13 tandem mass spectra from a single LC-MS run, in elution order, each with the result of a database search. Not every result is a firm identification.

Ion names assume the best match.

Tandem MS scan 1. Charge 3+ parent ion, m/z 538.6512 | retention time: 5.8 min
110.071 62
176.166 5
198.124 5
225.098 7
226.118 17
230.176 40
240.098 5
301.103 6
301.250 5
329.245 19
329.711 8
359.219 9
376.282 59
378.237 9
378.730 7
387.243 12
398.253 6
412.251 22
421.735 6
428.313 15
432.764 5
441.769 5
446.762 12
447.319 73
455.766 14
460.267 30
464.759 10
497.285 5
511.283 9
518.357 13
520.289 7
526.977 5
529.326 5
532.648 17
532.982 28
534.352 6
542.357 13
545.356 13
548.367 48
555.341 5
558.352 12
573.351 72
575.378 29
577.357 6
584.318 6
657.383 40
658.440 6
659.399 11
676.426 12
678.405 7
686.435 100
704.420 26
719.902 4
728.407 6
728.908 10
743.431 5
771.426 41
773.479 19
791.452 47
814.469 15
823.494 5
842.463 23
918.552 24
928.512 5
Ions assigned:
376.28  y1
447.32  y2
575.38  y3
704.42  y4
791.45  y5
928.51  y6
464.76  y6 2+
359.22  b1
460.27  b2
573.35  b3
686.44  b4
823.49  b5
412.25  b5 2+
455.77  b6 2+
520.29  b7 2+
584.32  b8 2+
558.35  y3-NH3
555.34  b3-H2O
446.76  b6-H2O 2+
511.28  b7-H2O 2+
545.36  a3
658.44  a4
532.65  precursor-H2O 3+
532.98  precursor-NH3 3+
225.10  int(HS)
110.07  imm(H)
Sequence: (+229.16)-ETILHSEQAK(+229.16) (0.99)

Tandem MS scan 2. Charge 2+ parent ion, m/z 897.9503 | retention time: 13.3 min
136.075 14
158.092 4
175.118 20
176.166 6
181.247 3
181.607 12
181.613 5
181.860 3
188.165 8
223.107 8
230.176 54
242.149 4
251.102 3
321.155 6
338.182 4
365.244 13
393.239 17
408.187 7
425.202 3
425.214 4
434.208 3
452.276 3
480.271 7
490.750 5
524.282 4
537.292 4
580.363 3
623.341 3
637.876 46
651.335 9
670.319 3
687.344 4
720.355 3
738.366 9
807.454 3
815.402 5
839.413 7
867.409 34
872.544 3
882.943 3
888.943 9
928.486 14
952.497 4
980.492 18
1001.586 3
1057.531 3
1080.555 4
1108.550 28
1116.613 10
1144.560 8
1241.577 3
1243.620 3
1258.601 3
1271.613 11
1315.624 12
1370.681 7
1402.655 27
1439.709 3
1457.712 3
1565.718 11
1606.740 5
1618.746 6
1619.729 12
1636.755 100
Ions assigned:
175.12  y1
338.18  y2
425.21  y3
524.28  y4
687.34  y5
815.40  y6
928.49  y7
1057.53  y8
1144.56  y9
1258.60  y10
1315.62  y11
1402.66  y12
393.24  b1
480.27  b2
537.29  b3
651.34  b4
738.37  b5
867.41  b6
980.49  b7
1108.55  b8
1271.61  b9
1370.68  b10
1457.71  b11
158.09  y1-NH3
321.16  y2-NH3
408.19  y3-NH3
670.32  y5-NH3
1241.58  y10-NH3
720.36  b5-H2O
1439.71  b11-H2O
365.24  a1
452.28  a2
839.41  a6
952.50  a7
1080.56  a8
1243.62  a9
888.94  precursor-H2O 2+
223.11  int(SY-CO)
242.15  int(LQ)
251.10  int(SY)
136.08  imm(Y)
Sequence: (+229.16)-YSGNSELQYVSYR (0.99)

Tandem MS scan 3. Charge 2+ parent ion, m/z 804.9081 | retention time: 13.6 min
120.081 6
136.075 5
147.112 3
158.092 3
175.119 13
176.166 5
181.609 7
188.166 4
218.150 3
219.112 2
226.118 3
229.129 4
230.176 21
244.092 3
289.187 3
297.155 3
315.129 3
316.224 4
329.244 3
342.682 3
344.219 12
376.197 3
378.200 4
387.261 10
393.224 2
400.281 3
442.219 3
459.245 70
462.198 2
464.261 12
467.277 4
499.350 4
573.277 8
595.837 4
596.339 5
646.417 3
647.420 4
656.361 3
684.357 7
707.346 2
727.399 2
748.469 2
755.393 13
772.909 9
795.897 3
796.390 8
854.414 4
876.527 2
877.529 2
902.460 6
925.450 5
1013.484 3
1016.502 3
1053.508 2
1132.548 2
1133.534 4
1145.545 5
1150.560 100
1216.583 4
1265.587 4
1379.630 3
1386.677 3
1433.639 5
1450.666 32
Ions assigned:
175.12  y1
393.22  y3
464.26  y4
707.35  y6
854.41  y7
925.45  y8
1053.51  y9
1150.56  y10
1265.59  y11
344.22  b1
459.25  b2
684.36  b4
755.39  b5
902.46  b6
1016.50  b7
1145.55  b8
1216.58  b9
158.09  y1-NH3
229.13  y2-NH3
376.20  y3-NH3
1132.55  y10-H2O
1133.53  y10-NH3
442.22  b2-NH3
795.90  precursor-H2O 2+
796.39  precursor-NH3 2+
219.11  int(AF)
226.12  int(PQ)
244.09  int(NE)
297.16  int(PQA)
315.13  int(NEA)
462.20  int(AFNE)
120.08  imm(F)
Sequence: (+229.16)-NDPQAFNEAFAR (0.99)

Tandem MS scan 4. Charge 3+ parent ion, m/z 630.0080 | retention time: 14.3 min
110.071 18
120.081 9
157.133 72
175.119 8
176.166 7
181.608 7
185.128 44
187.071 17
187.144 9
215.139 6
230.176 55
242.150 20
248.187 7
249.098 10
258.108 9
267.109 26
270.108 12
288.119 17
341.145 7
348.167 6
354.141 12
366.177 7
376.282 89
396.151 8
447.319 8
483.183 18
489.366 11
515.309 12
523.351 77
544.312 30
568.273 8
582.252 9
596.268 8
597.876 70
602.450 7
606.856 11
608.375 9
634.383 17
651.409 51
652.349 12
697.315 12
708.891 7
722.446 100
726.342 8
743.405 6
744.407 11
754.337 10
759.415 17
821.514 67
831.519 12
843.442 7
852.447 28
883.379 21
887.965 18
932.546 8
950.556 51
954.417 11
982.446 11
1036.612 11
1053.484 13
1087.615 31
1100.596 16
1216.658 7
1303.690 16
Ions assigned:
376.28  y1
523.35  y2
651.41  y3
722.45  y4
821.51  y5
950.56  y6
1087.62  y7
544.31  y7 2+
1216.66  y8
1303.69  y9
652.35  y9 2+
708.89  y10 2+
759.42  y11 2+
852.45  y13 2+
887.97  y14 2+
185.13  b2
242.15  b3
634.38  y3-NH3
932.55  y6-H2O
843.44  y13-H2O 2+
157.13  a2
187.07  int(GE)
187.14  int(TL-CO)
215.14  int(TL)
249.10  int(EH-H2O)
258.11  int(AGE)
267.11  int(EH)
270.11  int(GET-H2O)
288.12  int(GET)
348.17  int(HEV-H2O)
354.14  int(SEH)
366.18  int(HEV)
396.15  int(EHE)
483.18  int(SEHE)
110.07  imm(H)
120.08  imm(F)
Sequence: LAGETLSEHEVAQFK(+229.16) (0.99)

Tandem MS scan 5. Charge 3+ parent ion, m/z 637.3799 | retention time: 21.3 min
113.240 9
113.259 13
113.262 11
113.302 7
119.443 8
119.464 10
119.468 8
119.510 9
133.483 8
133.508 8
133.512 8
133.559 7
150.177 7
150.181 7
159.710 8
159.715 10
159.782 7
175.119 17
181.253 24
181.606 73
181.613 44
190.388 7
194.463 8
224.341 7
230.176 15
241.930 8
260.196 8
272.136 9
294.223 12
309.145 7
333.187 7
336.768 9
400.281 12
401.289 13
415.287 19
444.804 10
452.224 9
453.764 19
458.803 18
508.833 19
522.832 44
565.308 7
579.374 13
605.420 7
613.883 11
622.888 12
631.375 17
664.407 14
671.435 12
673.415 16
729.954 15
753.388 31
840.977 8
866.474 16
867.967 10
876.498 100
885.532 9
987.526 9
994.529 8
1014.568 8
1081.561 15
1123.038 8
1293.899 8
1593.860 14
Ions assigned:
175.12  y1
452.22  y4
565.31  y5
753.39  y7
866.47  y8
994.53  y9
1081.56  y10
294.22  b1 2+
415.29  b3 2+
458.80  b4 2+
522.83  b5 2+
579.37  b6 2+
622.89  b7 2+
673.42  b8 2+
729.95  b9 2+
272.14  y3-NH3
613.88  b7-H2O 2+
664.41  b8-H2O 2+
631.38  precursor-H2O 3+
Sequence: (+229.16)-K(+229.16)LESQISTLYGGR (0.99)

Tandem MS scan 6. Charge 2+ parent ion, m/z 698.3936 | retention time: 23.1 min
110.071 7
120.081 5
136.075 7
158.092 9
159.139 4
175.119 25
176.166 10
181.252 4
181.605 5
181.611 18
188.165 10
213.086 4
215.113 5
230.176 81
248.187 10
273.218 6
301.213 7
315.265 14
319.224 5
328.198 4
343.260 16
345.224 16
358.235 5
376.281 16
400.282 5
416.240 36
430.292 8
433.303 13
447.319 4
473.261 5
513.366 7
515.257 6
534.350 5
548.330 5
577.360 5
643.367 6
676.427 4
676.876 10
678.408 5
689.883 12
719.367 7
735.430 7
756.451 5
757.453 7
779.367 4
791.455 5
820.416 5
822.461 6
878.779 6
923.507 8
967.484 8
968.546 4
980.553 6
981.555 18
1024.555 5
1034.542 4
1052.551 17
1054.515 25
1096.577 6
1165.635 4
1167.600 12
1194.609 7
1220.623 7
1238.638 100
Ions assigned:
376.28  y1
447.32  y2
534.35  y3
980.55  y7
301.21  b1
416.24  b2
430.29  y2-NH3
273.22  a1
689.88  precursor-NH3 2+
Sequence: (+229.16)-ADMLAMSAK(+229.16) (0.65) or anything else (0.35)

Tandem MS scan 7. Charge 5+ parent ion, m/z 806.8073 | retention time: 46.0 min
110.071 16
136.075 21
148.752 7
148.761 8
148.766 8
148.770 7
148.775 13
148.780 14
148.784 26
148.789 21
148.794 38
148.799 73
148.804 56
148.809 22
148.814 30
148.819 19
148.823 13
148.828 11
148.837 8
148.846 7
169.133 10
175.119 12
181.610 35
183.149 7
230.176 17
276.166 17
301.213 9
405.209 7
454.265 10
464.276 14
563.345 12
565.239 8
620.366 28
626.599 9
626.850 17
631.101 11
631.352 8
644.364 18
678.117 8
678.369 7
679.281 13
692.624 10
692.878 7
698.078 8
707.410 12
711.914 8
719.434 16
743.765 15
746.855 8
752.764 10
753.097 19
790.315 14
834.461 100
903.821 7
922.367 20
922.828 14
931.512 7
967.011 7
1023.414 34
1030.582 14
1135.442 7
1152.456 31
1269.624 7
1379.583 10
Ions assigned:
175.12  y1
276.17  y2
405.21  y3
565.24  y4
679.28  y5
922.37  y7
1023.41  y8
1152.46  y9
1379.58  y12
644.36  b10 2+
752.76  b19 3+
790.32  y6-NH3
110.07  imm(H)
136.08  imm(Y)
753.10  b19 3+ M+1
Sequence: AYVGVDPVK(+229.16)EPIPVRPTAHYTMGGIETDQNC(+57.02)ETR (0.90)

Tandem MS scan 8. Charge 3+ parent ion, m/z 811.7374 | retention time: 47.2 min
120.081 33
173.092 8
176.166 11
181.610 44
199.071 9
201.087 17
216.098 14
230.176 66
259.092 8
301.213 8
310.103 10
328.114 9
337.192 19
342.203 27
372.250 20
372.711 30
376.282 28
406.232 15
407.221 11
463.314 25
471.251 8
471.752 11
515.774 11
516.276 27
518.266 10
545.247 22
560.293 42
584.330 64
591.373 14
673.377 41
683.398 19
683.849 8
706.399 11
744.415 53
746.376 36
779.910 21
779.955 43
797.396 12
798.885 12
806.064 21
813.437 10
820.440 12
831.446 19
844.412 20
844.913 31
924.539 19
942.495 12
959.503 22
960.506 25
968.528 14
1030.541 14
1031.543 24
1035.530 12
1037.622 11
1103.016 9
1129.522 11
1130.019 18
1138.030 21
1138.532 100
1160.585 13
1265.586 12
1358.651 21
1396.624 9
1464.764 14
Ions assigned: no ion series assigned
Sequence: none found

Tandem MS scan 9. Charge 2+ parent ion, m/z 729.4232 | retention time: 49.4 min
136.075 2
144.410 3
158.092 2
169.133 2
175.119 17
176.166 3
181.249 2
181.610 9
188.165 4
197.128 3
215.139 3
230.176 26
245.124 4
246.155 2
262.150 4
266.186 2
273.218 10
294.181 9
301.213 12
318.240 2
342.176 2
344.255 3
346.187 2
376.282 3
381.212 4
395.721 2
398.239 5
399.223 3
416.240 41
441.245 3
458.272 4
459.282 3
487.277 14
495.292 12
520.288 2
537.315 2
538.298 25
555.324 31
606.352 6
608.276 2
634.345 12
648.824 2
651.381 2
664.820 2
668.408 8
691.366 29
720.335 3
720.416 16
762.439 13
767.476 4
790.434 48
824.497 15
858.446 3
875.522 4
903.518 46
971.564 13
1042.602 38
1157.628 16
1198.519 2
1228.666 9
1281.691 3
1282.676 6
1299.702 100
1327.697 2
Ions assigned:
175.12  y1
262.15  y2
458.27  y4
555.32  y5
668.41  y6
767.48  y7
824.50  y8
971.56  y9
1042.60  y10
1157.63  y11
634.35  b4
691.37  b5
790.43  b6
903.52  b7
158.09  y1-NH3
245.12  y2-NH3
441.25  y4-NH3
537.32  y5-H2O
538.30  y5-NH3
651.38  y6-NH3
875.52  a7
720.42  precursor-H2O 2+
169.13  int(PV-CO)
197.13  int(PV)
294.18  int(PPV)
381.21  int(PPVS)
Sequence: (+229.16)-ADAFGVLPPVSR (0.99)

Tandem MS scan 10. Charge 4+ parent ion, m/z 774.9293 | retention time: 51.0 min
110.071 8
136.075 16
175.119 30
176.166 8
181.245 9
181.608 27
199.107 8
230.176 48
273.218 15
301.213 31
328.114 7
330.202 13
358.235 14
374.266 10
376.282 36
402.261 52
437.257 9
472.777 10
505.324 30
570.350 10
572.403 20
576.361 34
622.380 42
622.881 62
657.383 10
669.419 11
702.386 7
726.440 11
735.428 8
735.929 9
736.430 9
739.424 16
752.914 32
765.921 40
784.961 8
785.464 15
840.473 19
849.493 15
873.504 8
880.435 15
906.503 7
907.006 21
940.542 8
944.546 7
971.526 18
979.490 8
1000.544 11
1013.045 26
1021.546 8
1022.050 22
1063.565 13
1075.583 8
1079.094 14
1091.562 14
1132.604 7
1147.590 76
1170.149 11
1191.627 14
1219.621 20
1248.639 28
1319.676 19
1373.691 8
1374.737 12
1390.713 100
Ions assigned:
376.28  y1
505.32  y2
576.36  y3
739.42  y4
840.47  y5
358.24  b1
657.38  b4
622.38  b8 2+
735.43  b10 2+
784.96  b11 2+
849.49  b12 2+
907.01  b13 2+
971.53  b14 2+
1022.05  b15 2+
1013.05  b15-H2O 2+
1170.15  b18-NH3 2+
136.08  imm(Y)
622.88  b8 2+ M+1
735.93  b10 2+ M+1
736.43  b10 2+ M+2
785.46  b11 2+ M+1
Sequence: (+229.16)-QLADGTAK(+229.16)PEVQ(+0.98)DETLVTYAEK(+229.16) as its M+2 isotope (0.80) or (+229.16)-QLADGTAK(+229.16)PEVQDETLVTYAEK(+229.16) as its M+3 isotope (0.10)
The 1 Da shift has two readings: isotope or deamidation.

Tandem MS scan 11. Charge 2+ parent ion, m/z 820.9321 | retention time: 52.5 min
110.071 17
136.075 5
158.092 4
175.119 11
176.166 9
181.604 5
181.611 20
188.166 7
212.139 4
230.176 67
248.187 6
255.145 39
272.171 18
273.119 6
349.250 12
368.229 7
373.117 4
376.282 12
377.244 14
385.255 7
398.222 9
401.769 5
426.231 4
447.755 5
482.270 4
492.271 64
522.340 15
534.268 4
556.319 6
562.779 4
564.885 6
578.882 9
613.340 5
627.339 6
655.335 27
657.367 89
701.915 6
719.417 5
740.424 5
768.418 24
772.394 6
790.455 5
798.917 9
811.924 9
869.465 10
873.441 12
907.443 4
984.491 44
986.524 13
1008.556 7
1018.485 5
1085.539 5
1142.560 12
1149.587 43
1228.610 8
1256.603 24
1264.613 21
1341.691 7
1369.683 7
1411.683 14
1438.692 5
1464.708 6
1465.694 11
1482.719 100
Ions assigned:
175.12  y1
272.17  y2
385.26  y3
556.32  y5
657.37  y6
772.39  y7
873.44  y8
986.52  y9
1149.59  y10
1264.61  y11
377.24  b1
492.27  b2
655.34  b3
768.42  b4
869.47  b5
984.49  b6
1085.54  b7
1142.56  b8
1256.60  b9
1369.68  b10
158.09  y1-NH3
255.15  y2-NH3
368.23  y3-NH3
482.27  y4-NH3
349.25  a1
627.34  a3
1228.61  a9
1341.69  a10
811.92  precursor-H2O 2+
273.12  int(TGN)
136.08  imm(Y)
Sequence: (+229.16)-FDYLTDTGNLPR (0.99)

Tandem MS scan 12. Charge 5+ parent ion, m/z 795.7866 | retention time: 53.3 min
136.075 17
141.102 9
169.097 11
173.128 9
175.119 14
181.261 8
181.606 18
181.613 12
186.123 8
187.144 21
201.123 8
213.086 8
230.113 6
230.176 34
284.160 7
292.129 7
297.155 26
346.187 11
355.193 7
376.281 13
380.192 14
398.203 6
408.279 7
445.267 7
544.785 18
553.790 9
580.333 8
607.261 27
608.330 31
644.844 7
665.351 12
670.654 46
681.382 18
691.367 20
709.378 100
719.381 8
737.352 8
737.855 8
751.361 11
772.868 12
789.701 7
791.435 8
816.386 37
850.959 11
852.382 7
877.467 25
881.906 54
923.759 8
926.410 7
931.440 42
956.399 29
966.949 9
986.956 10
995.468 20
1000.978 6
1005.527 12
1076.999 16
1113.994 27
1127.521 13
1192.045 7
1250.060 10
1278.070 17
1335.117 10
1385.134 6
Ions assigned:
175.12  y1
607.26  y5
956.40  y8
737.35  y10 2+
772.87  y11 2+
816.39  y12 2+
881.91  y13 2+
931.44  y14 2+
995.47  y15 2+
1077.00  y16 2+
1127.52  y17 2+
1192.05  y18 2+
1278.07  y20 2+
852.38  y20 3+
1385.13  y22 2+
923.76  y22 3+
445.27  b3
608.33  b4
709.38  b5
877.47  b7
1005.53  b8
986.96  y15-NH3 2+
691.37  b5-H2O
580.33  a4
681.38  a5
141.10  int(PA-CO)
169.10  int(PA)
173.13  int(TV-CO)
201.12  int(TV)
230.11  int(QT)
292.13  int(YQ)
297.16  int(PAQ)
398.20  int(TPAQ)
136.08  imm(Y)
737.86  y10 2+ M+1
Sequence: (+229.16)-GGTYTPAQTVTLGDETYQVMSAC(+57.02)K(+229.16)PHDC(+57.02)GSQR as its M+1 isotope (0.99)

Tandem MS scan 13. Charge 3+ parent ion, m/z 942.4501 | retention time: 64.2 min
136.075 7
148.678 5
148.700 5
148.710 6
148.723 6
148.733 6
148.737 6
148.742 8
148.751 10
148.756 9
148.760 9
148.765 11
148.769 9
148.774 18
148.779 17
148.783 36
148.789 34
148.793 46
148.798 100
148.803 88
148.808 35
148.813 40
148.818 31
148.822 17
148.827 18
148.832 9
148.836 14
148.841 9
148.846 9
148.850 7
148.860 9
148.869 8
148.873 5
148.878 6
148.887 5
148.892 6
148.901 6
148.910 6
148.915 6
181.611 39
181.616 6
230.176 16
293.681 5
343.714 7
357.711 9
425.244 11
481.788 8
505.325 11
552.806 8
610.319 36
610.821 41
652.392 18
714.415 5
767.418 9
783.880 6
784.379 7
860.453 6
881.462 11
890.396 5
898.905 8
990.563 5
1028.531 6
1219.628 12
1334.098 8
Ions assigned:
505.33  y2
652.39  y3
767.42  y4
881.46  y5
1028.53  y6
293.68  b3 2+
714.42  b4
357.71  b4 2+
990.56  b6
552.81  b7 2+
1219.63  b8
610.32  b8 2+
783.88  b11 2+
898.91  b13 2+
860.45  b5-NH3
890.40  b13-NH3 2+
136.08  imm(Y)
610.82  b8 2+ M+1
784.38  b11 2+ M+1
Sequence: (+229.16)-RAEQYLNDMTDDDFNDFK(+229.16)E as its M+1 isotope (0.99)

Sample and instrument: Sample from Escherichia coli. Sample details: strain: DH5-alpha; material: cell lysate digest; medium: LB broth. Proteins were cut into peptides with trypsin. Fragmentation by HCD; spectra measured on Orbitrap Fusion.